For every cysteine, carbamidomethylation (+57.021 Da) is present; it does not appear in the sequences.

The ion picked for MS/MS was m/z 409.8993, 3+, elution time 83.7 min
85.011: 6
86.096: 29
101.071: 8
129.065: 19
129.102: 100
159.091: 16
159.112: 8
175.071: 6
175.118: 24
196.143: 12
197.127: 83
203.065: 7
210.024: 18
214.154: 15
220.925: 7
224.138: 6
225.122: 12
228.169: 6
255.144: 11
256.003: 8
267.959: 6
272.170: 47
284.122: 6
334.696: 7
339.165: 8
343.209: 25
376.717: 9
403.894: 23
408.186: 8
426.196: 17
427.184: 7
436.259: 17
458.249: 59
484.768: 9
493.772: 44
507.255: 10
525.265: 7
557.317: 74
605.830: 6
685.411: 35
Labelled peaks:
y1	175.118
y2	272.170
y3	458.249
y4	557.317
y5	685.411
y5++	343.209
y7++	436.259
y8++	493.772
y2-NH3	255.144
y5-NH3++	334.696
y8-H2O++	484.768
b2-H2O	224.138
b2-NH3	225.122
b3-H2O	339.165
b4-H2O	426.196
b4-NH3	427.184
b5-H2O	525.265
b7-H2O++	376.717
a1	101.071
a2	214.154
p-H2O+++	403.894
int. DS-CO	175.071
int. DS	203.065
int. VK	228.169
imm L/I	86.096
imm W	159.091
Sequence: QIDSVKVWPR, probability 0.99
Modifications: none | Elemental formula: C56H90N16O15 | Theoretical neutral mass: 1226.6772 Da | Error: -0.9 ppm | Intensity explained: 64% | Protein match: Alpha-2-HS-glycoprotein (AHSG, P12763) | Location: 62-71 | Protein's organism: Bos taurus | Observed mass: 1226.676 Da | Cleavage: one end was not made by the enzyme | Order not shown by the fragments: Q1-I2, S4-V5

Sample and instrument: The study's record names Homo sapiens and Mus musculus. The digest was prepared with trypsin. The instrument was Q Exactive.